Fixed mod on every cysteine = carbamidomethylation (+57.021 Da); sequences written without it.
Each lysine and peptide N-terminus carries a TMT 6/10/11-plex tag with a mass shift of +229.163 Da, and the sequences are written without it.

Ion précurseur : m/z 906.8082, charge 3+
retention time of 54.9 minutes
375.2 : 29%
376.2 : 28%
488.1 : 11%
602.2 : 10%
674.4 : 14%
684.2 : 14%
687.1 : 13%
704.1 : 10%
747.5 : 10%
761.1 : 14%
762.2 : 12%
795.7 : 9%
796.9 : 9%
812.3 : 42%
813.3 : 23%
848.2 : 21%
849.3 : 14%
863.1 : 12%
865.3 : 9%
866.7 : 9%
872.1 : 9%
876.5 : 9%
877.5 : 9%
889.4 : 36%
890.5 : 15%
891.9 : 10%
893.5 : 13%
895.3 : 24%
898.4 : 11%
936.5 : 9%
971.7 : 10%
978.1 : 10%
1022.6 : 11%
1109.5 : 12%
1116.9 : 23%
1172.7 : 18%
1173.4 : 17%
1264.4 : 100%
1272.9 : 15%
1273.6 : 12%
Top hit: LDIIQPLSETCEEISSDALTVR
Chance of being right: 90%
Theoretical neutral mass: 2717.3996 Da; Precursor mass error: +1.2 ppm; Intensity explained: 35%; Backbone bonds with an ion: 10 of 21; From protein: Vacuolar protein sorting-associated protein 41 homolog (VPS41, P49754); Location: 304-325; Observed mass: 2717.403 Da
Peak identities: 375.2 -> y3, 488.1 -> y4, 674.4 -> y6, 684.2 -> b4, 761.1 -> y7, 812.3 -> b5, 813.3 -> b5 isotope, 848.2 -> y8, 849.3 -> y8 isotope, 1022.6 -> b7, 1109.5 -> b8, 1172.7 -> b19++, 1272.9 -> b21++

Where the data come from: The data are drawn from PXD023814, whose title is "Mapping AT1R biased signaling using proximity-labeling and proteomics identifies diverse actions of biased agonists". The material is from Homo sapiens. Recorded for this sample: material: cells (streptavidin-enriched proximity-labeled proteins); genotype: doxycycline-inducible AT1R-APEX overexpression; extract: biotin-streptavidin enrichment; method: TMT multiplexed labeling, Orbitrap. Protease: trypsin. Which fragmentation method? CID. Fragment masses are of low resolution, good to about 0.5 m/z.